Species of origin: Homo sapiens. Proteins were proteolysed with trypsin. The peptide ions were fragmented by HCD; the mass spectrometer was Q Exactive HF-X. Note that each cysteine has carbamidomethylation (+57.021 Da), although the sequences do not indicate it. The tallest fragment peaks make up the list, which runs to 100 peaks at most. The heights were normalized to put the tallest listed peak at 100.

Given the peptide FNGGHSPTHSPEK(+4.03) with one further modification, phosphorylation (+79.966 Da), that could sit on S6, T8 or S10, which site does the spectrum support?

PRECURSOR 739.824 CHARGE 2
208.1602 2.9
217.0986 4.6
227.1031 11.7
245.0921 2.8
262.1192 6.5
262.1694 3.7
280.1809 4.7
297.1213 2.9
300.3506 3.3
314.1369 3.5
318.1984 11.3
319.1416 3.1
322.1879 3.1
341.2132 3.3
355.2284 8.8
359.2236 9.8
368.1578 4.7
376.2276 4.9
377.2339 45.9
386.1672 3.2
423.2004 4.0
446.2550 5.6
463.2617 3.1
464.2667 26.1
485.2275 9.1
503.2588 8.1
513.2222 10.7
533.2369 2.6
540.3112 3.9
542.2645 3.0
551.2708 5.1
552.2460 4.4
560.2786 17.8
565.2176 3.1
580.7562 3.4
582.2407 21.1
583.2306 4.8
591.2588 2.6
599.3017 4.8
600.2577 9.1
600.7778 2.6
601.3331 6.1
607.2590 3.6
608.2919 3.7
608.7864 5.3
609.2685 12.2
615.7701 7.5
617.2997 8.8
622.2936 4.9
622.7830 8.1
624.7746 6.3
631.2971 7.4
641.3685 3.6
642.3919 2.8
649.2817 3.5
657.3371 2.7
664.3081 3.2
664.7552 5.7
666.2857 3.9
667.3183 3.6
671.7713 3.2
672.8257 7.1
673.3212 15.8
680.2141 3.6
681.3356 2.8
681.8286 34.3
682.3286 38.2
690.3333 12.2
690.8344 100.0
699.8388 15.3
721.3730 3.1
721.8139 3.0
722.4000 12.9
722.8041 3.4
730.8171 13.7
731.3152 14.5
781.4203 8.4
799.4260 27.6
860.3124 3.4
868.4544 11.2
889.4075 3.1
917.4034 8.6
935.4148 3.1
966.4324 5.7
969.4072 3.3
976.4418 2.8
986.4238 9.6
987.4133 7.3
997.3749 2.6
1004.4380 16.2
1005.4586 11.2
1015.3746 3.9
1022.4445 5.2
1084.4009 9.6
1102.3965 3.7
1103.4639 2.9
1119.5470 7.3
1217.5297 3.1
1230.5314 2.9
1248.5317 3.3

The site turns out to be S6: FNGGHS(+79.97)PTHSPEK(+4.03). Ion(s) b6 at 680.2141 and y7 at 799.4260: match for S6, no match for T8. Placement on S6 fits y4 at 464.2667, y5 at 601.3331 and y7 at 799.4260; placement on S10 does not.

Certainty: firm
Ions assigned:
ion	m/z
int. PE	227.1031
b2-NH3	245.0921
b2	262.1192
y2-H2O	262.1694
y2	280.1809
int. SPE	314.1369
b3	319.1416
y3-H2O	359.2236
y3	377.2339
int. PTHS	423.2004
y4-H2O	446.2550
y4	464.2667
a5	485.2275
y9-H3PO4²⁺	503.2588
b5	513.2222
y9²⁺	552.2460
y11-H3PO4²⁺	560.2786
y10²⁺	580.7562
b6-H3PO4	582.2407
y11-H2O²⁺	600.2577
y5	601.3331
y11²⁺	609.2685
b12-H3PO4²⁺	615.7701
y12-H3PO4²⁺	617.2997
b12²⁺	664.7552
y12²⁺	666.2857
b6	680.2141
precursor-H3PO4²⁺	690.8344
precursor-H2O²⁺	730.8171
precursor-NH3²⁺	731.3152
y7-H2O	781.4203
y7	799.4260
b8-H2O	860.3124
y8-H3PO4	868.4544
b9-H3PO4	917.4034
y8	966.4324
b9-H2O	997.3749
b10-H3PO4	1004.4380
b9	1015.3746
b10-H2O	1084.4009
b10	1102.3965
y11-H3PO4	1119.5470
y11	1217.5297
b12-H3PO4	1230.5314